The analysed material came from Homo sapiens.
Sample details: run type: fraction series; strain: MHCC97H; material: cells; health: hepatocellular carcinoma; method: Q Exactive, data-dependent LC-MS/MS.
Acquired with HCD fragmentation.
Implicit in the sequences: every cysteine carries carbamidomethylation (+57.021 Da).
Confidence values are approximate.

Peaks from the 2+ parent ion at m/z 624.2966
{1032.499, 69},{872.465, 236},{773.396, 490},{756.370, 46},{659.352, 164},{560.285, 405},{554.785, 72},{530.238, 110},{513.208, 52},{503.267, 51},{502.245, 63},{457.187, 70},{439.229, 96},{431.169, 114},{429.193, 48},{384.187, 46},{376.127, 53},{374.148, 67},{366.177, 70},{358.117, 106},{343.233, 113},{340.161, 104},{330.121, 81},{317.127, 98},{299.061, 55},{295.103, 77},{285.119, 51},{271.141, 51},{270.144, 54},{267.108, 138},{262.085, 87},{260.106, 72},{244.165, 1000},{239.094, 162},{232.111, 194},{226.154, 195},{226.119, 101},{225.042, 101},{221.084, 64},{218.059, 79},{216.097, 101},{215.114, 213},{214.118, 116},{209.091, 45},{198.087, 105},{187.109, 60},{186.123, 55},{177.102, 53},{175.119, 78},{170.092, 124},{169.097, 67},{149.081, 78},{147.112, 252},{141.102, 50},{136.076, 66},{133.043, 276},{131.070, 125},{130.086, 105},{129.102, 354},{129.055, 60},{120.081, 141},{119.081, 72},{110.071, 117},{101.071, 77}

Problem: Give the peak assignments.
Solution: y1-18 at 129.102 | y1-17 at 130.086 | imm(C(cam)) at 133.043 | y1 at 147.112 | int(VN-28) at 186.123 | b3-18 at 198.087 | int(VN) at 214.118 | b3 at 216.097 | int(GC) at 218.059 | y2-18 at 226.154 | int(CV-28) at 232.111 | y2 at 244.165 | int(CV) at 260.106 | int(TC) at 262.085 | int(NVG) at 271.141 | int(VGC) at 317.127 | y3 at 343.233 | b4-18 at 358.117 | int(CVN) at 374.148 | b4 at 376.127 | int(NVGC) at 431.169 | b5-18 at 457.187 | y4 at 503.267 | y5 at 560.285 | y6 at 659.352 | y7-17 at 756.370 | y7 at 773.396 | y8 at 872.465 | y9 at 1032.499

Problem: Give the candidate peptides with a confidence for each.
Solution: {"GGTCVNVGCVPK": "confident"}